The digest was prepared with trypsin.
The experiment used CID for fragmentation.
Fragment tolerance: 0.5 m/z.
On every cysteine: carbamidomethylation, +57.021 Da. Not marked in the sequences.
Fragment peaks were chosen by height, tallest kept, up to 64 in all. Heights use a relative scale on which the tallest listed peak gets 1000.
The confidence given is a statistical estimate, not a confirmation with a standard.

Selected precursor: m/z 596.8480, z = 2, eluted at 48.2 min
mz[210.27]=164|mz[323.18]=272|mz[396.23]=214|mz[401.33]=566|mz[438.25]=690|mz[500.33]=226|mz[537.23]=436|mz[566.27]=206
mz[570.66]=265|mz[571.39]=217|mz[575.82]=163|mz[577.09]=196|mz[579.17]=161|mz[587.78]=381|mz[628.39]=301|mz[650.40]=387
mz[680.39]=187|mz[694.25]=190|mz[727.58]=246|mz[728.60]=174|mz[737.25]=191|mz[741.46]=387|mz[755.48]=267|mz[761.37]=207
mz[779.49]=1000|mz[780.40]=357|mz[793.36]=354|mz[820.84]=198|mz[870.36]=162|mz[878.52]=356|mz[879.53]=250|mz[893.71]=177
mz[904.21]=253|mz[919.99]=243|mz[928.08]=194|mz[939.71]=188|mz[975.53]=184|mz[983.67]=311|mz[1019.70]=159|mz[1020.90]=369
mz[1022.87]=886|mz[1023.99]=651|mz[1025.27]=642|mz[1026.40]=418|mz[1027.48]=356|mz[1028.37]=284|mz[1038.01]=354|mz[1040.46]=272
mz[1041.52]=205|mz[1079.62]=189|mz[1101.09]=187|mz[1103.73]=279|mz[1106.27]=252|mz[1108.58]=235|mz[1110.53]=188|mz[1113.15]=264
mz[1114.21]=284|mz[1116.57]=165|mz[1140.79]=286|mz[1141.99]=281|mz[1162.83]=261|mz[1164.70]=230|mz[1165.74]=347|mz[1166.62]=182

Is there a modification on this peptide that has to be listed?
Yep: a heavy SILAC label on K12.

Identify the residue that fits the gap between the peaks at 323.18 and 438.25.
The step is 115.07; aspartate (D) has residue mass 115.03 and matches it.

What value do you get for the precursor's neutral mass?
1191.681 Da, where the mass equals 2 times (m/z − 1.00728).

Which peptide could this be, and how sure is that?
LGGSVELVDIGK(+6) - 99%

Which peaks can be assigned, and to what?
210.27 → y2 +GK(+6)
323.18 → y3 +I
438.25 → y4 +D
537.23 → y5 +V
650.40 → y6 +L
779.49 → y7 +E
878.52 → y8 +V
1079.62 → y11 +GGS
755.48 → b8
870.36 → b9 +D
983.67 → b10 +I
1040.46 → b11 +G
396.23 → b5-H2O
587.78 → precursor-H2O^2
780.40 → y7 13C
879.53 → y8 13C
1041.52 → b11 13C

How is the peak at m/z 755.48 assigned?
The peak at m/z 755.48 is b8: the first 8 residues (LGGSVELV), charge 1+.